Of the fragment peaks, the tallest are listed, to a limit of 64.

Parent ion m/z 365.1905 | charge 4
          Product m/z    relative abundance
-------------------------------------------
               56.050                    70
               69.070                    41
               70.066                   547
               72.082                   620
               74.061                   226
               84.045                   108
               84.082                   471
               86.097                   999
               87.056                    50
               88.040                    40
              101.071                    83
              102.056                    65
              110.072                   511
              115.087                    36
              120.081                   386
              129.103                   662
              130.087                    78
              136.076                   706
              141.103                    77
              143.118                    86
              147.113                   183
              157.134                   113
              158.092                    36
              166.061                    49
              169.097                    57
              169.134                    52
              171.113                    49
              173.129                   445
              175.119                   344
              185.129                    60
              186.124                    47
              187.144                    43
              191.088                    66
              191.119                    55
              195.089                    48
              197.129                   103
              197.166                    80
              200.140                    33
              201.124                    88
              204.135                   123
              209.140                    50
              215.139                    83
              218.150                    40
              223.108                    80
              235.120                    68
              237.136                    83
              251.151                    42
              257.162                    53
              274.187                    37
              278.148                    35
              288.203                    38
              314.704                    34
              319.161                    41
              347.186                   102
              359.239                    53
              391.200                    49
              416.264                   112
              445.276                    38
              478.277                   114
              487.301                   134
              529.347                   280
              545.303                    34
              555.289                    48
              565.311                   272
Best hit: AFKDENVVHVDGK (90%)
Mods: none; Elemental formula: C64H100N18O21; Intensity explained: 39%; Bonds covered: 4 of 12; Protein's organism: Streptomyces rimosus; Measured neutral mass: 1456.733 Da; Residues whose order the peaks leave open: A1-V8, H9-V10
Peak annotations:
m/z 72.082: immonium V
m/z 74.061: y1++
m/z 84.045: immonium E-H2O
m/z 84.082: immonium K-NH3
m/z 87.056: immonium N
m/z 88.040: immonium D
m/z 102.056: immonium E
m/z 110.072: immonium H
m/z 120.081: immonium F
m/z 129.103: y1-H2O
m/z 130.087: y1-NH3
m/z 147.113: y1
m/z 186.124: y2-H2O
m/z 191.119: a2
m/z 204.135: y2
m/z 223.108: b4-NH3++
m/z 278.148: y5++
m/z 319.161: y3
m/z 391.200: internal-FKD
m/z 555.289: y5

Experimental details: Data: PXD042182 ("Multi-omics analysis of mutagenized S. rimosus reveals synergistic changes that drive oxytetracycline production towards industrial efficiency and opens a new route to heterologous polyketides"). Sample from Streptomyces rimosus subsp. rimosus. Conditions of this sample: material: cells. Proteins were cut into peptides with trypsin. The instrument in this experiment was Q Exactive HF. Charge deconvolution was applied to those fragments whose charge was readable.